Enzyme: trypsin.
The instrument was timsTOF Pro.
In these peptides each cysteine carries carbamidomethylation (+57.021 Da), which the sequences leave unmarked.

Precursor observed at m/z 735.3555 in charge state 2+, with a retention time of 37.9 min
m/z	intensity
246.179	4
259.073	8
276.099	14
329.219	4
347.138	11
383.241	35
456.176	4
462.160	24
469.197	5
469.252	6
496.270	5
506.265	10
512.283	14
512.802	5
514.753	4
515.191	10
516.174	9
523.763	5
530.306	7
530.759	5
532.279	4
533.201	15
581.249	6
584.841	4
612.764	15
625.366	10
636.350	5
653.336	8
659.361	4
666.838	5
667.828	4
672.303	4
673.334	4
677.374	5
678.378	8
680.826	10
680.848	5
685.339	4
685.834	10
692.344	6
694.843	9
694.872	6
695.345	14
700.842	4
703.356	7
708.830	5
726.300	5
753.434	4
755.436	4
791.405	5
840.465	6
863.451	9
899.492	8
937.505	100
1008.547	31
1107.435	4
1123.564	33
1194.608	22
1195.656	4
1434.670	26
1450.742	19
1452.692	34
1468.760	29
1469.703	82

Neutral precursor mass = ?
Multiplying (m/z − 1.00728) by 2 gives a neutral mass of 1468.696 Da.

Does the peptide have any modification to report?
Yes - oxidation on M1.

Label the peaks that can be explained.
  246.179 y2+
  383.241 y3+
  512.283 y4+
  625.366 y5+
  753.434 y6+
  840.465 y7+
  937.505 y8+
  469.252 y8++
  1008.547 y9+
  1123.564 y10+
  1194.608 y11+
  276.099 b2+
  347.138 b3+
  462.160 b4+
  533.201 b5+
  612.764 b11++
  496.270 y9-NH3++
  653.336 y12-NH3++
  259.073 b2-NH3+
  515.191 b5-H2O+
  516.174 b5-NH3+
  703.356 parent-CH4SO++
  1469.703 parent+

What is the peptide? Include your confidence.
- M(ox)QADAPSQLEHVK, 99%

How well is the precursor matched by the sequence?
The theoretical m/z is 735.3563, which gives an error of -1.1 ppm.

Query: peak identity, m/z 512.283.
At m/z 512.283 the ion is y4+, which denotes the last 4 residues (EHVK), charge 1+.

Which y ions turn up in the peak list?
y2, y3, y4, y5, y6, y7, y8, y9, y10 and y11.

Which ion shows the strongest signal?
m/z 937.505 is identified as y8+, representing the last 8 residues (PSQLEHVK), charge 1+.